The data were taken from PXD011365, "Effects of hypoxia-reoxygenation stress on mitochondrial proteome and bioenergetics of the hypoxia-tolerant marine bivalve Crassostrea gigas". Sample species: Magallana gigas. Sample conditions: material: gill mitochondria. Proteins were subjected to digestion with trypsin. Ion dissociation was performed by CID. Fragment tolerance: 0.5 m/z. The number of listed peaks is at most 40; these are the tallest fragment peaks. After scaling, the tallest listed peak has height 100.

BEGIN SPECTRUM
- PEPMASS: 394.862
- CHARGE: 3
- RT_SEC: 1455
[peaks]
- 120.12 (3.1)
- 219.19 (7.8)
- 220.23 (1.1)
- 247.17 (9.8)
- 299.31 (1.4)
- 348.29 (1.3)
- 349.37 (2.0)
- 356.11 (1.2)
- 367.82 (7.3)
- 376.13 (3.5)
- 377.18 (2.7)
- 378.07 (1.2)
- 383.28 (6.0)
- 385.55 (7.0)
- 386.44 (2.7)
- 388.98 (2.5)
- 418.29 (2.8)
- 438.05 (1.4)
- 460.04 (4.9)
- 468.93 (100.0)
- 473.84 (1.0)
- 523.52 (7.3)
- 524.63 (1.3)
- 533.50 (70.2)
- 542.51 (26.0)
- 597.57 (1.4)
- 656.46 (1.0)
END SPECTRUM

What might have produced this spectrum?
VFTTHQM(+15.99)FR
P(correct): 99%
Other candidates: none found

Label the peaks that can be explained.
120.12,Imm-F
219.19,a_2
247.17,b_2
367.82,y_5++
388.98,p-H2O+++
418.29,y_6++
468.93,y_7++
533.50,y_8-H2O++
542.51,y_8++

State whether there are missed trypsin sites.
Missed sites: 0.

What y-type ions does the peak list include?
y5, y6, y7 and y8.

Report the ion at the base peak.
Assignment for m/z 468.93: y_7++, i.e. the last 7 residues (TTHQMFR), charge 2+.

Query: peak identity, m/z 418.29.
The peak at m/z 418.29 is y_6++: the last 6 residues (THQMFR), charge 2+.